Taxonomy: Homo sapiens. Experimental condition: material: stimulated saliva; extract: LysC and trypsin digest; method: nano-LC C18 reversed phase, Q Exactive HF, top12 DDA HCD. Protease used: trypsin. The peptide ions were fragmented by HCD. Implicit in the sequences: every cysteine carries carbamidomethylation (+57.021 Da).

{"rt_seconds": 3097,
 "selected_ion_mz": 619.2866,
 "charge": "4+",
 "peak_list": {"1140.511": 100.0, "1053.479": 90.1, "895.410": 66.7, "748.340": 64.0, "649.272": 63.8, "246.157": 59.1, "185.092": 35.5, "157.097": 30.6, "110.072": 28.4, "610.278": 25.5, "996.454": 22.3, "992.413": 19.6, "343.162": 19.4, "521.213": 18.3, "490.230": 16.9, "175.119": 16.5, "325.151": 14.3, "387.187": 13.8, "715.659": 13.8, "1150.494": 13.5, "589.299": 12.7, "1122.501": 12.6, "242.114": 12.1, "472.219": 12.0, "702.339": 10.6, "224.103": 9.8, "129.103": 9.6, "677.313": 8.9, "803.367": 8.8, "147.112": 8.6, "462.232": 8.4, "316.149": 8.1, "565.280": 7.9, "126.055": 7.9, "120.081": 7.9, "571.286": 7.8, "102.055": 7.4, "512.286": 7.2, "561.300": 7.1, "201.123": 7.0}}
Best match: ESLDSISHSSGSEDIEVHHSGHK (fairly high, 90%)
PTMs: none; Bonds covered: 6 of 22; Protein match: Pleckstrin homology domain-containing family M member 1 (PLEKHM1, Q9Y4G2); Measured neutral mass: 2473.117 Da
Fragment assignments: 102.06 = a1; 110.07 = imm H; 129.10 = y1-H2O; 147.11 = y1; 343.16 = y6-NH3++; 565.28 = y5; 677.31 = y19+++; 702.34 = y6; 715.66 = y20+++; 803.37 = y15++